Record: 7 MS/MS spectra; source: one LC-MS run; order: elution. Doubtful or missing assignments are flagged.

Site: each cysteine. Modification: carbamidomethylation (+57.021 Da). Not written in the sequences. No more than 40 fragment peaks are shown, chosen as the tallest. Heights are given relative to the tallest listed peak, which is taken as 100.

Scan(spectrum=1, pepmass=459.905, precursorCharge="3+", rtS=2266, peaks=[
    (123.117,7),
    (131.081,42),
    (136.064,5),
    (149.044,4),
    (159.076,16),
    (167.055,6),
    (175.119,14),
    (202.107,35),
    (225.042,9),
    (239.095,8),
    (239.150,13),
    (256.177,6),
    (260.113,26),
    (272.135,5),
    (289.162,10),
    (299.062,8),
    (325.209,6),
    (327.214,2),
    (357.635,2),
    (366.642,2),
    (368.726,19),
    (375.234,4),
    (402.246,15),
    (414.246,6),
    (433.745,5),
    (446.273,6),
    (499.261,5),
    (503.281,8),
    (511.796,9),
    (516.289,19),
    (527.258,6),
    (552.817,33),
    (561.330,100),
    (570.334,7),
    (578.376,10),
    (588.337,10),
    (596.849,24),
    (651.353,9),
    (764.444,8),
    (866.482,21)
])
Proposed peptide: SAVRPAS(ph)LNLNR (0.99)
Peaks accounted for: y10-H3PO4++ 561.330; a2 131.081; y11-H3PO4++ 596.849; y8-H3PO4 866.482; y4 516.289; b2 159.076; y3 402.246; y1 175.119; y2 289.162; y9-H3PO4++ 511.796; b7-H3PO4 651.353; b8-H3PO4 764.444; b4 414.246; int. VR 256.177; y4-NH3 499.261; y2-NH3 272.135; y8-H3PO4++ 433.745; int. AVR 327.214

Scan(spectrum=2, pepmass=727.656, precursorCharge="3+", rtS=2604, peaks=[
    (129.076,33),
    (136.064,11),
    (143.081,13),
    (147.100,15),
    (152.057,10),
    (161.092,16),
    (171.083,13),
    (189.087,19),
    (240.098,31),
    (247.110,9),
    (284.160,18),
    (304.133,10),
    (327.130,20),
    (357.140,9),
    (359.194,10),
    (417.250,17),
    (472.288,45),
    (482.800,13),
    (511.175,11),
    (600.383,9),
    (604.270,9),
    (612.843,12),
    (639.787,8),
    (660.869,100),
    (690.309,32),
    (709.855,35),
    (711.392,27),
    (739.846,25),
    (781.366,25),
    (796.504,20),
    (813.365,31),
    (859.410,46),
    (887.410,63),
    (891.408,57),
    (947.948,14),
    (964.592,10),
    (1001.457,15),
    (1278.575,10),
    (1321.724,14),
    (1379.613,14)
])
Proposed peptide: STIGVM(ox)VTAS(ph)HNPEEDNGVK (0.98)
Peaks accounted for: y8 887.410; y17-H3PO4++ 891.408; y13-H3PO4++ 690.309; y15-H3PO4++ 813.365; y14-H3PO4++ 739.846; b2 189.087; b3-H2O 284.160; y4 417.250; a2 161.092; y9 1001.457; y18-H3PO4++ 947.948; y13-H3PO4 1379.613; int. GVM(ox) 304.133; y12-H3PO4 1278.575; b4 359.194; y11-H3PO4++ 604.270; y12-H3PO4++ 639.787

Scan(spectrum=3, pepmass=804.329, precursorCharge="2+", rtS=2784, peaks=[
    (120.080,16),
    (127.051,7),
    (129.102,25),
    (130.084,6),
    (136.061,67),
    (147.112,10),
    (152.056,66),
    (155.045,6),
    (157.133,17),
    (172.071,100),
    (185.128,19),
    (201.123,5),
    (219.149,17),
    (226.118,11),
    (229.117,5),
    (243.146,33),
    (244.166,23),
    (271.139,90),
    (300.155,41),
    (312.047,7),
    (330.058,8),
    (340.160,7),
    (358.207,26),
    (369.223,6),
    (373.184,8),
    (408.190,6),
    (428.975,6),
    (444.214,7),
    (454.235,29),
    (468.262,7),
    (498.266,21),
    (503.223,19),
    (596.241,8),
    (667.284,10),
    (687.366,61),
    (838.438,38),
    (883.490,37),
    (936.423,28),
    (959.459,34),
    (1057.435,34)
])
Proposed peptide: GNVFSS(ph)PTAAGT(ph)PNK (0.90) / GNVFS(ph)SPTAAGT(ph)PNK (0.05)
Peaks accounted for for the leading candidate: b2 172.071; b3 271.139; y9-H3PO4 838.438; a3 243.146; y9 936.423; y3 358.207; y1-H2O 129.102; y5-H3PO4 498.266; y10-H3PO4++ 503.223; imm. F 120.080; y6 667.284; y1 147.112; y5 596.241; b2-NH3 155.045; y1-NH3 130.084

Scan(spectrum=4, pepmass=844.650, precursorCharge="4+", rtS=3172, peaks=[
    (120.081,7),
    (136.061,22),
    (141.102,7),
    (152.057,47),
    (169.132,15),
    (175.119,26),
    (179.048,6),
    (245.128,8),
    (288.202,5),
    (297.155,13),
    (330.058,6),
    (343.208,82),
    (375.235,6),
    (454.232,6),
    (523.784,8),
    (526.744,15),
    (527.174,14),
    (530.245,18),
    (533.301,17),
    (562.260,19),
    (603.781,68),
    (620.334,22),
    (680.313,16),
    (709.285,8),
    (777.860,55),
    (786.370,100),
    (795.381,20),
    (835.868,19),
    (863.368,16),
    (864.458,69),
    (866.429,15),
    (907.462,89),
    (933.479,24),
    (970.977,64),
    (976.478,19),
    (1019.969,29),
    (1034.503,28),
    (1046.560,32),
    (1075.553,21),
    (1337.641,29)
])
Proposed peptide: FPVPHNGSSEATLPAQMSTLHVS(ph)PPPSADPAR (0.90)
Peaks accounted for: y9 907.462; y3 343.208; b12-H2O++ 603.781; y19-H3PO4++ 970.977; b13 1337.641; y19++ 1019.969; y1 175.119; y11-H3PO4 1075.553; b11++ 562.260; y10-H3PO4 976.478; y19+++ 680.313; b10++ 526.744; int. PAQ 297.155; b2 245.128; imm. F 120.081; y9++ 454.232

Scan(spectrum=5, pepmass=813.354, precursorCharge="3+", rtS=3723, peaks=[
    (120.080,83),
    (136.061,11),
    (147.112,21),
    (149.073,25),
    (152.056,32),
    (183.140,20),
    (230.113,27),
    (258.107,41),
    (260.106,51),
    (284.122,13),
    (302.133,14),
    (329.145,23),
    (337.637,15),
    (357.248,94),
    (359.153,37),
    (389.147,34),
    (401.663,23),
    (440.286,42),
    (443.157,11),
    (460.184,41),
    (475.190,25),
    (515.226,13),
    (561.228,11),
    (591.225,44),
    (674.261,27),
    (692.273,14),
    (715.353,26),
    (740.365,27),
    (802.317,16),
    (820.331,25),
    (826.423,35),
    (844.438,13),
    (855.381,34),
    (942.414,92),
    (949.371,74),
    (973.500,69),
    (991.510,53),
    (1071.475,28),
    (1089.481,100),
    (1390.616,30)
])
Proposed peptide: MQEAMTQEVSDVFSDTTT(ph)PIK (0.95)
Peaks accounted for: y9 1089.481; y3 357.248; y8 942.414; imm. F 120.080; b8 949.371; y9-H3PO4 991.510; b2 260.106; b5 591.225; y4-H3PO4 440.286; b4 460.184; int. QE 258.107; int. TQE 359.153; y7 855.381; b3 389.147; y12 1390.616; y9-H2O 1071.475; b6-H2O 674.261; int. TQ 230.113; b7 820.331; int. QEA 329.145; y1 147.112; b7-H2O 802.317; b6 692.273; int. VSD 302.133; int. VSD-H2O 284.122; y8-H3PO4 844.438; b4-NH3 443.157

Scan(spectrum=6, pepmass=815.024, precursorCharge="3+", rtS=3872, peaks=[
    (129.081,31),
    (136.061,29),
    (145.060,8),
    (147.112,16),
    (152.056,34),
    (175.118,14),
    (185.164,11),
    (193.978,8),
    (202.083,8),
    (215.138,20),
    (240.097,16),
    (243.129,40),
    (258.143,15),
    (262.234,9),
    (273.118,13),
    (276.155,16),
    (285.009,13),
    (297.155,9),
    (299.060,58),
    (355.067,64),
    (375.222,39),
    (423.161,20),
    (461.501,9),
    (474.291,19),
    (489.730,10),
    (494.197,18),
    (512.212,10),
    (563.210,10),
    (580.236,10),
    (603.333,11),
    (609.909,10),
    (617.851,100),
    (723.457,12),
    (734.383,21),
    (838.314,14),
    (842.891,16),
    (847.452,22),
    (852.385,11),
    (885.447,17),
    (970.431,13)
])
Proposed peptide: EQNS(ph)ALPTSSQDEELMEVVEK (0.30) / EQNSALPTSS(ph)QDEELMEVVEK (0.25) / EQNSALPTS(ph)SQDEELMEVVEK (0.20) / EQNSALPT(ph)SSQDEELMEVVEK (0.15)
Peaks accounted for for the leading candidate: y3 375.222; y7 847.452; y6 734.383; y4 474.291; y2 276.155; b2-H2O 240.097; y1 147.112; y2-H2O 258.143; y5 603.333; y15-NH3++ 852.385; b5-H3PO4 512.212

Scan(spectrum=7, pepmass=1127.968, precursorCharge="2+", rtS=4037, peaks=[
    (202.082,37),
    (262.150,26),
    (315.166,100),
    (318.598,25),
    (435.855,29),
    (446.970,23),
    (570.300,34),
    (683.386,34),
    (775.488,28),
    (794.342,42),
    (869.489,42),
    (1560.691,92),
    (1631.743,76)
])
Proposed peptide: NSLLAGGDDDTMS(ph)VISGIS(ph)SR (0.15) / NSLLAGGDDDTMSVIS(ph)GIS(ph)SR (0.10) / NSLLAGGDDDTMS(ph)VIS(ph)GISSR (0.10) / NSLLAGGDDDT(ph)MSVISGIS(ph)SR (0.10)
Peaks accounted for for the leading candidate: b3 315.166; b2 202.082; y2 262.150

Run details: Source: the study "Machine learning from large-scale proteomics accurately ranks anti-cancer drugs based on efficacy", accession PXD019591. Material from Homo sapiens was analysed. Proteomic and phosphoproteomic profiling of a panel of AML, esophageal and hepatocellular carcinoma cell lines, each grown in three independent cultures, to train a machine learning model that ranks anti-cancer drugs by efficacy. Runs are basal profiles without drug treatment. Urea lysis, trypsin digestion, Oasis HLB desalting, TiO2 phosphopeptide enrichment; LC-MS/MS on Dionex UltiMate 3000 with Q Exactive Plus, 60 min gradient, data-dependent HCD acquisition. Digest: trypsin. Instrument | Q Exactive Plus.